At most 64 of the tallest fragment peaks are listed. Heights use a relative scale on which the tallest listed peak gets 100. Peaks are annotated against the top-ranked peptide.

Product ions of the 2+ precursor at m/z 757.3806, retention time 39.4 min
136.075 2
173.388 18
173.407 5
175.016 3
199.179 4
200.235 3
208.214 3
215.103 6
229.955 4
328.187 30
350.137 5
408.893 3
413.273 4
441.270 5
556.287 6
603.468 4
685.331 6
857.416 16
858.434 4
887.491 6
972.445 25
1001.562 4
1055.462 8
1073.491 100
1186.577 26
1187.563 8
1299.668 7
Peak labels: 556.29 is y(4), 685.33 is y(5), 857.42 is y(7), 972.45 is y(8), 1073.49 is y(9), 1186.58 is y(10), 1299.67 is y(11), 215.10 is b(2), 328.19 is b(3), 441.27 is b(4), 413.27 is a(4), 136.08 is immonium Y
ID: VDLITDTAEAFYR
Conf.: 0.99
Theoretical neutral mass: 1512.7460 Da | Error: +0.4 ppm | Share of listed intensity explained: 75% | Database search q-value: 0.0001 | Protein match: N-acetyltransferase domain-containing protein (FEAC_05840, A0A0D8FYK5) | Taxon: Ferrimicrobium acidiphilum | Observed mass: 1512.747 Da

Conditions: The sample was taken from Ferrimicrobium acidiphilum DSM 19497. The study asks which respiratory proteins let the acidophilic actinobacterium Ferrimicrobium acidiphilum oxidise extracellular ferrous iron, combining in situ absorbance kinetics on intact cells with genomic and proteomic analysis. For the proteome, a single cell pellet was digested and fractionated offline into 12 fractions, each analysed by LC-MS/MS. Experimental condition: run type: fraction series; strain: DSM 19497; material: cells; fraction: basic reverse phase fraction 10. The digestion used trypsin. Tandem mass spectra were obtained on Orbitrap Fusion by means of HCD fragmentation.